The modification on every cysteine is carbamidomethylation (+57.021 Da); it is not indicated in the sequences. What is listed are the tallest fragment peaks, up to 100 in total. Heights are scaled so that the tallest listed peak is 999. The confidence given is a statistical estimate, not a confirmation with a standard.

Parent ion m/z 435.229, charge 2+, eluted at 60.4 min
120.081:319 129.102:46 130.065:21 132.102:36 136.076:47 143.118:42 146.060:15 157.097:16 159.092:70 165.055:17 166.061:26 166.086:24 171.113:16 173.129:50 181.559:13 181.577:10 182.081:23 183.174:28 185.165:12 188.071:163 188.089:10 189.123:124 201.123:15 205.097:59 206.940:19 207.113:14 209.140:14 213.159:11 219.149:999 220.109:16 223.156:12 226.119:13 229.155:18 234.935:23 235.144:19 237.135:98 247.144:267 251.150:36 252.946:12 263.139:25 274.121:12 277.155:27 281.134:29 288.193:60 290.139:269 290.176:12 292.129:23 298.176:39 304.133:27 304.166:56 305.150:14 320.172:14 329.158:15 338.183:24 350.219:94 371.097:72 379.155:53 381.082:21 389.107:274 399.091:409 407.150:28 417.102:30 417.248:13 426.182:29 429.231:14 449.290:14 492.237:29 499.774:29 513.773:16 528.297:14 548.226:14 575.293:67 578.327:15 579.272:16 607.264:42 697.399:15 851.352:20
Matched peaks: 159.092 W immonium, 205.097 y1, 209.140 a2, 237.135 b2, 274.121 y2-H2O, 292.129 y2, 350.219 b3, 449.290 b4, 578.327 b5
Best match: VHLVESW
Reliability: leaning, 75%
Close rivals: none of these - doubtful, 25%
Measured neutral mass: 868.443 Da

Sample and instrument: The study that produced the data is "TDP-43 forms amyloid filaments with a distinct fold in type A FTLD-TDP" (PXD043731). The sample comes from Homo sapiens. The proteins underwent chymotrypsin digestion. Spectra were acquired by HCD fragmentation; the instrument was Orbitrap Eclipse.